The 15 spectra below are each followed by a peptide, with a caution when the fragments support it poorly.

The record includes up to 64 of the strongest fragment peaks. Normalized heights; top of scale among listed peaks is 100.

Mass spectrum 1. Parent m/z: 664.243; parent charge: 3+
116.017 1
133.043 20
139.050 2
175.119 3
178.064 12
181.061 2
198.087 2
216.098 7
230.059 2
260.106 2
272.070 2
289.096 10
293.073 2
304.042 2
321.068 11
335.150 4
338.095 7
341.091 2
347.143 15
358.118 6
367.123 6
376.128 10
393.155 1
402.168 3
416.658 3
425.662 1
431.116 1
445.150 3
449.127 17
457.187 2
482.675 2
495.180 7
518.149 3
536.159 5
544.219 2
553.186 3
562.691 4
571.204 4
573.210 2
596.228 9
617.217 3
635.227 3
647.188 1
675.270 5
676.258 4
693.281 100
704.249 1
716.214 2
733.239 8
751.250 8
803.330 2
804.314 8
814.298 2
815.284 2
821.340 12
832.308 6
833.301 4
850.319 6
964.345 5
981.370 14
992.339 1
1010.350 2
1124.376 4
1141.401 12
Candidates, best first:
- SQC(cam)C(cam)QSVC(cam)C(cam)QPTC(cam)C(cam)R, probability 0.90
Modifications: carbamidomethylation on C3, carbamidomethylation on C4, carbamidomethylation on C8, carbamidomethylation on C9, carbamidomethylation on C13 and carbamidomethylation on C14
Monoisotopic mass: 1989.7042 Da
Matched intensity: 83%
Interpreted peaks: y1 175.119; y2 335.150; y3 495.180; y4 596.228; y5 693.281; y5^2+ 347.143; y6 821.340; y7 981.370; y8 1141.401; y8^2+ 571.204; y14^3+ 635.227; b2 216.098; b3 376.128; b4 536.159; b6 751.250; b7 850.319; b8 1010.350; y5-H2O 675.270; y5-NH3 676.258; y6-H2O 803.330; y6-NH3 804.314; y6-H2O^2+ 402.168; y7-NH3 964.345; y7-NH3^2+ 482.675; y8-NH3 1124.376; y8-NH3^2+ 562.691; b2-H2O 198.087; b3-H2O 358.118; b4-H2O 518.149; b5-NH3 647.188; b6-H2O 733.239; b7-H2O 832.308; b8-H2O 992.339; int(VC(cam)) 260.106; int(QC(cam)) 289.096; int(C(cam)C(cam)-CO) 293.073; int(C(cam)C(cam)) 321.068; int(QC(cam)C(cam)) 449.127; Imm-C(cam) 133.043

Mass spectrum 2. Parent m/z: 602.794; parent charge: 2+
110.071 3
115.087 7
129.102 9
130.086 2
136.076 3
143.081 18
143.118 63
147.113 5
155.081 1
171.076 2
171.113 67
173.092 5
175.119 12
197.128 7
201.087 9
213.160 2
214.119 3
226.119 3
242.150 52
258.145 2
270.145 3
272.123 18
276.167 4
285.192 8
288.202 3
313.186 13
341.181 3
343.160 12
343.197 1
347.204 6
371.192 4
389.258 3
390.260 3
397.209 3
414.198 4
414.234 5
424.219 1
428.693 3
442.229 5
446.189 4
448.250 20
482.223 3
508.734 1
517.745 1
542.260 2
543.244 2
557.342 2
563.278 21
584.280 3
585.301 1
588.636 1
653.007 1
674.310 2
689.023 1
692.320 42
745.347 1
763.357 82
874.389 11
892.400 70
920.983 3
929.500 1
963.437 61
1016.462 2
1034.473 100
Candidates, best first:
- AVAAEAQ(deam)DTATR, probability 0.99
Modifications: deamidation on Q7
Monoisotopic mass: 1203.5731 Da
Matched intensity: 89%
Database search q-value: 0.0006
Interpreted peaks: y1 175.119; y2 276.167; y3 347.204; y4 448.250; y5 563.278; y6 692.320; y7 763.357; y8 892.400; y9 963.437; y9^2+ 482.223; y10 1034.473; y10^2+ 517.745; b2 171.113; b3 242.150; b4 313.186; b5 442.229; y6-H2O 674.310; y7-H2O 745.347; y8-H2O 874.389; y10-H2O 1016.462; y10-H2O^2+ 508.734; b5-H2O 424.219; a2 143.118; a4 285.192; a5 414.234; int(AA-CO) 115.087; int(AA) 143.081; int(TA-H2O) 155.081; int(TA) 173.092; int(AE) 201.087; int(AAE) 272.123; int(AAEA) 343.160; int(VAAE) 371.192

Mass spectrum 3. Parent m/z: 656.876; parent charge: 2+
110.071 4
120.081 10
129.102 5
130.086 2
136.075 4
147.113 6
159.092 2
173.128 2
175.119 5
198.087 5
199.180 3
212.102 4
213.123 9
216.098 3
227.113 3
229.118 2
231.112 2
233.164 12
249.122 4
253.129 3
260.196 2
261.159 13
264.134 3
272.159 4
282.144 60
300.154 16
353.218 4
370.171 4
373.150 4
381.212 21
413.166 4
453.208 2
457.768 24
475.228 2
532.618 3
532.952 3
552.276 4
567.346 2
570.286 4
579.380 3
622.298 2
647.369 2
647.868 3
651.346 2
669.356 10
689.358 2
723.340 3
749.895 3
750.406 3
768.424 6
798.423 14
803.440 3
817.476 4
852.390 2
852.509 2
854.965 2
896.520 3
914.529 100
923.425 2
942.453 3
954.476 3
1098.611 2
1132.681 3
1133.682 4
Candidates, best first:
- (fo)-LASVPGSQTVVVK, probability 0.40
Interpreted peaks: y1 147.113; y8 817.476; y9 914.529; y9^2+ 457.768; b2 213.123; b3 300.154; y1-H2O 129.102; y1-NH3 130.086; y9-H2O 896.520; b3-H2O 282.144; b4-H2O 381.212; a3 272.159; precursor-H2O^2+ 647.868; int(SQ-H2O) 198.087; int(SQ) 216.098; int(PGSQ) 370.171; int(PGSQTV) 570.286

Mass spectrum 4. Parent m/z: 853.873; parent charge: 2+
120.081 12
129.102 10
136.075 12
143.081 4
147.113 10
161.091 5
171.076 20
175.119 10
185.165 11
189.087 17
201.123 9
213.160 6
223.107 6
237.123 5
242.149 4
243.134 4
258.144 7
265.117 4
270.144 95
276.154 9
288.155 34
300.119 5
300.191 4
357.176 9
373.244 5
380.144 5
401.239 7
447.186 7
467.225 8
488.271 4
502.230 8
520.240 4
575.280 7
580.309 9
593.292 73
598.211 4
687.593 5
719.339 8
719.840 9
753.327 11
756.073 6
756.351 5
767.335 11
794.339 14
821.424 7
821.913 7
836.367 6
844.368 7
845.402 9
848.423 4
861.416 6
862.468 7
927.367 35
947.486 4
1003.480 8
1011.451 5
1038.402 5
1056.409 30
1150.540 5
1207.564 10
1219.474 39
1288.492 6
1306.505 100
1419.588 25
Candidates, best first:
- STVISYEC(pam)C(cam)PGYEK, probability 0.90
Modifications: propionamide on C8 and carbamidomethylation on C9
Monoisotopic mass: 1705.7328 Da
Matched intensity: 72%
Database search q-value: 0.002
Interpreted peaks: y1 147.113; y2 276.154; y5 593.292; y6 753.327; y7 927.367; y8 1056.409; y9 1219.474; y10 1306.505; y11 1419.588; b2 189.087; b3 288.155; b4 401.239; b5 488.271; y1-H2O 129.102; y2-H2O 258.144; y5-H2O 575.280; y8-H2O 1038.402; y10-H2O 1288.492; b2-H2O 171.076; b3-H2O 270.144; a2 161.091; a4 373.244; int(VI-CO) 185.165; int(TV) 201.123; int(VI) 213.160; int(VIS) 300.191; int(SYE) 380.144; int(PGYE) 447.186; Imm-Y 136.075

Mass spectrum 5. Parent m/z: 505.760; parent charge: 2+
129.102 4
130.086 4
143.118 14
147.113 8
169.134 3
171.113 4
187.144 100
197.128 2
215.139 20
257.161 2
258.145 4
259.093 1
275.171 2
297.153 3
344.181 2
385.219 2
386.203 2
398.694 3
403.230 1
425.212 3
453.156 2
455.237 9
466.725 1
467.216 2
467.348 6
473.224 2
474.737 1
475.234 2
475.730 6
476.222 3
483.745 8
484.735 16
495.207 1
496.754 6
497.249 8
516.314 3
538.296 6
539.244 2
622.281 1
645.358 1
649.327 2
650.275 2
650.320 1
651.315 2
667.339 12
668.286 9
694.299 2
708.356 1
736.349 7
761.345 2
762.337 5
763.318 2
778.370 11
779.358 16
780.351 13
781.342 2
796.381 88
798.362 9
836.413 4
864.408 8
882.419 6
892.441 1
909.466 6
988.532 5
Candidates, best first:
- TIEELQQK with a sodium ion in place of a proton (+21.982 Da); the site is not settled, probability 0.90
Interpreted peaks: y1 147.113; y2 275.171; y3 403.230; y4 516.314; y5 667.339; y6 796.381; y6^2+ 398.694; y7 909.466; y7^2+ 455.237; b2 215.139; b3 344.181; b4 495.207; b6 736.349; b7 864.408; y1-H2O 129.102; y1-NH3 130.086; y2-H2O 257.161; y2-NH3 258.145; y3-H2O 385.219; y3-NH3 386.203; y5-H2O 649.327; y6-H2O 778.370; y6-NH3 779.358; y7-NH3 892.441; b2-H2O 197.128; a2 187.144; a6 708.356; a7 836.413; precursor-H2O^2+ 496.754; precursor-NH3^2+ 497.249

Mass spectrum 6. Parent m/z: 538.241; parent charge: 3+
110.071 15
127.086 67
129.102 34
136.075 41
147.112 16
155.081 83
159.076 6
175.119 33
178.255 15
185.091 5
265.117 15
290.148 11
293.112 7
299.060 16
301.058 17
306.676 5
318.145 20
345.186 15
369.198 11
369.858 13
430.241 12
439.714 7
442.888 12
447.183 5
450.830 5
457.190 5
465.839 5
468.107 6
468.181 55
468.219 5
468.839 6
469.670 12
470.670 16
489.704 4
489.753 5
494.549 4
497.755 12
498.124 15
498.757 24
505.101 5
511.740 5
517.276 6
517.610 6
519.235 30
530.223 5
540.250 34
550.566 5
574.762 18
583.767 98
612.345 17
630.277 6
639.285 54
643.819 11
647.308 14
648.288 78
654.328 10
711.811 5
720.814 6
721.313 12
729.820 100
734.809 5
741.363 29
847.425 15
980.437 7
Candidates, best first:
- GPYESGSGHSS(fo)GLGHR, probability 0.80
Interpreted peaks: y1 175.119; y3 369.198; y6 654.328; y7 741.363; y8^2+ 439.714; y10^2+ 511.740; y11^2+ 540.250; y12^2+ 583.767; y13^2+ 648.288; y14^2+ 729.820; y15^3+ 519.235; b2 155.081; b3 318.145; b4 447.183; y12-H2O^2+ 574.762; y13-H2O^2+ 639.285; y14-H2O^2+ 720.814; y14-NH3^2+ 721.313; a2 127.086; a3 290.148; int(YE-CO) 265.117; int(YE) 293.112; Imm-H 110.071; Imm-Y 136.075

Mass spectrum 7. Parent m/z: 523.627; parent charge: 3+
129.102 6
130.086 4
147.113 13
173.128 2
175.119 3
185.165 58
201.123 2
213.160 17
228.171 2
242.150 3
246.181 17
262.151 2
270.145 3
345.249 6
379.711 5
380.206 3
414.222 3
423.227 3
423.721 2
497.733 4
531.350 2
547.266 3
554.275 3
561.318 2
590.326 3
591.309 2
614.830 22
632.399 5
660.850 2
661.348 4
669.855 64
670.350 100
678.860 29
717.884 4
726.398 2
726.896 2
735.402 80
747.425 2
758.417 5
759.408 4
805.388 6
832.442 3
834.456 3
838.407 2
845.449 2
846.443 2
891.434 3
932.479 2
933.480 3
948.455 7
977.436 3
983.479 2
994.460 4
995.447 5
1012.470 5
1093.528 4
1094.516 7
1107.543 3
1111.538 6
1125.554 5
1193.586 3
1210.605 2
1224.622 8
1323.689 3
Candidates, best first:
- VLQSH(cam)ISDTSVVVK, probability 0.70
Interpreted peaks: y1 147.113; y2 246.181; y3 345.249; y3^2+ 173.128; y5 531.350; y6 632.399; y7 747.425; y8 834.456; y11^2+ 614.830; y12^2+ 678.860; b2 213.160; b10 1125.554; b11 1224.622; b12 1323.689; y1-H2O 129.102; y1-NH3 130.086; y2-H2O 228.171; y12-H2O^2+ 669.855; y12-NH3^2+ 670.350; y13-H2O^2+ 726.398; b10-H2O 1107.543; b10-H2O^2+ 554.275; a2 185.165; int(IS) 201.123; int(LQ) 242.150; y13-H2O^2+ 13C 726.896

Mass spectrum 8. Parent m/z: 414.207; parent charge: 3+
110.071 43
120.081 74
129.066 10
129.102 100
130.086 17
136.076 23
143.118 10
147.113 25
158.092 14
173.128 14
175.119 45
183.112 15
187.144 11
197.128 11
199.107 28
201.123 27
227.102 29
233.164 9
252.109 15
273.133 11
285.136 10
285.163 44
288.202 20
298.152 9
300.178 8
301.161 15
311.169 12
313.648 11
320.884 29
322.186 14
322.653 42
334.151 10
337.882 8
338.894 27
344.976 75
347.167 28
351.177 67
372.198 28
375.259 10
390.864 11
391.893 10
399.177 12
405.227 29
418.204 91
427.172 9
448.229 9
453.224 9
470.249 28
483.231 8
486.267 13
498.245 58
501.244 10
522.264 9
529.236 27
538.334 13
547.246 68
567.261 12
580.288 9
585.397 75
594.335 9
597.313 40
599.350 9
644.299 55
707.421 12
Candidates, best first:
- VNHFVPEAGS(fo)R, probability 0.90
Modifications: formylation on S10
Monoisotopic mass: 1239.5996 Da
Matched intensity: 50%
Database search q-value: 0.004
Interpreted peaks: y1 175.119; y3 347.167; y4 418.204; y5 547.246; y6 644.299; y6^2+ 322.653; b3 351.177; b4 498.245; b5 597.313; y1-NH3 158.092; y5-H2O 529.236; y6-H2O^2+ 313.648; b3-NH3 334.151; b5-NH3 580.288; a4 470.249; int(AG) 129.066; int(VP) 197.128; int(PE-CO) 199.107; int(PE) 227.102; int(NH) 252.109; int(HF) 285.136; int(NHF) 399.177; Imm-H 110.071; Imm-F 120.081

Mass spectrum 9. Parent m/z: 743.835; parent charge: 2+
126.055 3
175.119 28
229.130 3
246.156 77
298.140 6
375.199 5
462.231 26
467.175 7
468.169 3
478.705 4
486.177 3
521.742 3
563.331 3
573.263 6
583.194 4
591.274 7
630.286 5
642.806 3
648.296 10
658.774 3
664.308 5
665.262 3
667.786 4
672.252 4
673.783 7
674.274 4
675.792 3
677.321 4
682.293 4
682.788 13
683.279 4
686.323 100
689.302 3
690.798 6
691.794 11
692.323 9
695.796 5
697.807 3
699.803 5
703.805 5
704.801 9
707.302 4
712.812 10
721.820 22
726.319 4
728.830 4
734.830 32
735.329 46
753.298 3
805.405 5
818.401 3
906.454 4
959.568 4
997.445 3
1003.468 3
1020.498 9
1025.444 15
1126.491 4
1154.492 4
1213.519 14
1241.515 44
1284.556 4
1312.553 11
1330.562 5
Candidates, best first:
- DSLENTLTESEAR + a sodium ion in place of a proton (+21.982 Da) (site open), probability 0.90
Interpreted peaks: y1 175.119; y2 246.156; y3 375.199; y4 462.231; y5 591.274; y6 692.323; y7 805.405; y8 906.454; y9 1020.498; y11^2+ 642.806; y12^2+ 686.323; b4 467.175; b9 1025.444; b11 1241.515; b12 1312.553; y2-NH3 229.130; y5-H2O 573.263; y9-NH3 1003.468; y10-NH3 1154.492; y12-H2O^2+ 677.321; b3-H2O 298.140; a9 997.445; a11 1213.519; a12 1284.556; precursor-H2O^2+ 734.830; precursor-NH3^2+ 735.329

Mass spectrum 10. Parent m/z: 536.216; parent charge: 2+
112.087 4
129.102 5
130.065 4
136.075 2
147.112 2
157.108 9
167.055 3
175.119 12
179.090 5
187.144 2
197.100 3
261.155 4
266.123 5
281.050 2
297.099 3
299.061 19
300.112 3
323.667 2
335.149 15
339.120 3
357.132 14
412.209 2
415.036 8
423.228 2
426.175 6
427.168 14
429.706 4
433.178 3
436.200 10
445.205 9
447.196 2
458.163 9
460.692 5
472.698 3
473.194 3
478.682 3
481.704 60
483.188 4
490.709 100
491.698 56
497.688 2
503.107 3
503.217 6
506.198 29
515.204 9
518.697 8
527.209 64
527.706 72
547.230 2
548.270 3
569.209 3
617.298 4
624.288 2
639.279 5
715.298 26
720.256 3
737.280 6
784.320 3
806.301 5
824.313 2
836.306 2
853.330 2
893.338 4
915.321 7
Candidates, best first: not identified

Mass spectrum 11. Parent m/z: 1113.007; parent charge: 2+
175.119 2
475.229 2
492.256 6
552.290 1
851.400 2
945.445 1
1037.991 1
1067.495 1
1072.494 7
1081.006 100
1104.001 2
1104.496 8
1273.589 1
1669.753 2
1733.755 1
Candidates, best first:
- RGPP(ox)GAP(ox)GEM(ox)GPQGPP(ox)GEP(ox)GFR, probability 0.25
- RGPP(ox)GAP(ox)GEMGP(ox)QGPP(ox)GEP(ox)GFR, probability 0.10
Same sequence; the site is what is uncertain.
Interpreted peaks for the leading candidate: y1 175.119; y4 492.256; y9 945.445; b6 552.290; b9 851.400; b18 1733.755; y4-NH3 475.229; b14-CH4SO 1273.589; b18-CH4SO 1669.753; precursor-CH4SO^2+ 1081.006; precursor-H2O^2+ 1104.001; precursor-NH3^2+ 1104.496

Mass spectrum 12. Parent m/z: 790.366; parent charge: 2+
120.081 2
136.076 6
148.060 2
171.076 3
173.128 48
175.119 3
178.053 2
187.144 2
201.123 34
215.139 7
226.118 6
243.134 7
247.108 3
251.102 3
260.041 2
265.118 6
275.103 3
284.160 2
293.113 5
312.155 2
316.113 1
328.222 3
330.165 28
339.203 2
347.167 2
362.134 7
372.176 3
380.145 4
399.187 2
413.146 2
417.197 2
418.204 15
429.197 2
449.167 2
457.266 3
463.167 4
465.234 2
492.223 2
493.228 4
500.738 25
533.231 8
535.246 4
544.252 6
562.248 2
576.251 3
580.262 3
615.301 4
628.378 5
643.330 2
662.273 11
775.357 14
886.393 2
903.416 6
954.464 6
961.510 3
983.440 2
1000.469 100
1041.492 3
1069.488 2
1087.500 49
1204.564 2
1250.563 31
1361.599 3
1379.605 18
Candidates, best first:
- SIEYSPQLEDAGS(fo)R, probability 0.90
Modifications: formylation on S13
Monoisotopic mass: 1578.7162 Da
Matched intensity: 88%
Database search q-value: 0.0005
Interpreted peaks: y1 175.119; y3 347.167; y4 418.204; y5 533.231; y6 662.273; y7 775.357; y8 903.416; y9 1000.469; y9^2+ 500.738; y10 1087.500; y10^2+ 544.252; y11 1250.563; y12 1379.605; b2 201.123; b3 330.165; b4 493.228; b5 580.262; y8-NH3 886.393; y9-NH3 983.440; y9-NH3^2+ 492.223; y10-H2O 1069.488; y10-H2O^2+ 535.246; y12-H2O 1361.599; b3-H2O 312.155; b5-H2O 562.248; a2 173.128; a4 465.234; int(IE-CO) 215.139; int(PQ) 226.118; int(IE) 243.134; int(YS) 251.102; int(EY-CO) 265.118; int(EY-H2O) 275.103; int(EY) 293.113; int(EDA) 316.113; int(PQL) 339.203; int(EYS-H2O) 362.134; int(EYS) 380.145; int(LEDA) 429.197; Imm-Y 136.076

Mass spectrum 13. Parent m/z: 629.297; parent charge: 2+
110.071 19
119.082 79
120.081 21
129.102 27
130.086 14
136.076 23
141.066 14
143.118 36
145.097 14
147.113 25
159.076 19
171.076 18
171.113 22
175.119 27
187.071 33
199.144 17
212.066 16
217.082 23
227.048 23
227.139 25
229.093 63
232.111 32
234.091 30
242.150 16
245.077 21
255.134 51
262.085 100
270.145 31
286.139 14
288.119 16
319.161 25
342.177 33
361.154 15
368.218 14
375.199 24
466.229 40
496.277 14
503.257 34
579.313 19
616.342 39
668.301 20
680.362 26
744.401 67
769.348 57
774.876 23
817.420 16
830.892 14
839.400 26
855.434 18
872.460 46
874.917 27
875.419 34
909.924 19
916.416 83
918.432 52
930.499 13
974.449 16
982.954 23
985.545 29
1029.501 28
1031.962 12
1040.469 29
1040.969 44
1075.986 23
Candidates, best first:
- NNLFTS(fo)SAGYR, probability 0.45
- NNLFTSS(fo)AGYR, probability 0.45
Same sequence; the site is what is uncertain.
Interpreted peaks for the leading candidate: y1 175.119; y6 668.301; y7 769.348; y8 916.416; y9 1029.501; b2 229.093; b3 342.177; b2-NH3 212.066; Imm-F 120.081; Imm-Y 136.076

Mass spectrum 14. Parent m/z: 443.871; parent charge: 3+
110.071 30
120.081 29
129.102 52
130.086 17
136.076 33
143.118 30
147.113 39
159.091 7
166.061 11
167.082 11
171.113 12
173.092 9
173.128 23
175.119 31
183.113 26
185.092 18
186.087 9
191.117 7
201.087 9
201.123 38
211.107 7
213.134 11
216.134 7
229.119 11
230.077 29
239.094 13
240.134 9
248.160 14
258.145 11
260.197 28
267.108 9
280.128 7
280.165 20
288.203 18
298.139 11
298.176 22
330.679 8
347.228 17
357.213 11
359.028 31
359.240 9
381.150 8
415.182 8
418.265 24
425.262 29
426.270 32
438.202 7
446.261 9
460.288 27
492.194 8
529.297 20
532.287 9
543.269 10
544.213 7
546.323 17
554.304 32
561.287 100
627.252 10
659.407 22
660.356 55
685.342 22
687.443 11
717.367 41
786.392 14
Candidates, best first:
- (fo)-HTNYTMEHIR, probability 0.40
- HT(fo)NYTMEHIR, probability 0.40
Same sequence; the site is what is uncertain.
Interpreted peaks for the leading candidate: y1 175.119; y2 288.203; y3 425.262; y3^2+ 213.134; y4 554.304; y5 685.342; y6 786.392; b1 166.061; b2 267.108; b3 381.150; b4 544.213; b5-H2O 627.252; Imm-H 110.071; Imm-Y 136.076

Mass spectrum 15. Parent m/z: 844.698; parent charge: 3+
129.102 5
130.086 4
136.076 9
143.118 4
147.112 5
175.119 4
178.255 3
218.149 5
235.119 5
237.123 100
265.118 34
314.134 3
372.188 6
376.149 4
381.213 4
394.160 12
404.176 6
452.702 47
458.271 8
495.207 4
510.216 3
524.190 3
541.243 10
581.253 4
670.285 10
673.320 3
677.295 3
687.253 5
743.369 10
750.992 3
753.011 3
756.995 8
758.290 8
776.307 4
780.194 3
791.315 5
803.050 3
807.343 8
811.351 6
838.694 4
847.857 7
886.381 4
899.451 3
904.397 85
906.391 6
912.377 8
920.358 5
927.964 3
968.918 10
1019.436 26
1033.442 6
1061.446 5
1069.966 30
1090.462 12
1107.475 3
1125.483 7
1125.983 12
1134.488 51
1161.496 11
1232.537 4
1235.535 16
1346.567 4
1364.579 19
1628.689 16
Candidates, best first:
- TYETTLEK(me)C(cam)C(cam)AAADPHEC(cam)YAK, probability 0.90
Modifications: methylation on K8, carbamidomethylation on C9, carbamidomethylation on C10 and carbamidomethylation on C18
Monoisotopic mass: 2531.0767 Da
Matched intensity: 77%
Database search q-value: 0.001
Interpreted peaks: y1 147.112; y2 218.149; y3 381.213; y4 541.243; y5 670.285; y6 807.343; y6^2+ 404.176; y7 904.397; y7^2+ 452.702; y8^2+ 510.216; y9 1090.462; y10 1161.496; y10^2+ 581.253; y11 1232.537; y14^2+ 847.857; y15^2+ 912.377; y16^2+ 968.918; y18^2+ 1069.966; y19^2+ 1134.488; b2 265.118; b3 394.160; b4 495.207; b14 1628.689; y1-H2O 129.102; y1-NH3 130.086; y7-H2O 886.381; y18-NH3^2+ 1061.446; y19-H2O^2+ 1125.483; y19-NH3^2+ 1125.983; b3-H2O 376.149; b11-H2O^2+ 677.295; a2 237.123; precursor-H2O^3+ 838.694; int(PH) 235.119; int(PHEC(cam)) 524.190; int(PHEC(cam)Y) 687.253; int(PHEC(cam)YA) 758.290; Imm-Y 136.076

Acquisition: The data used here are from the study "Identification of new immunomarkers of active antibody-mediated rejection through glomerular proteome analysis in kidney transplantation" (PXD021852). The sample derives from Homo sapiens. Digestion enzyme: trypsin. Spectra from Orbitrap Fusion Lumos.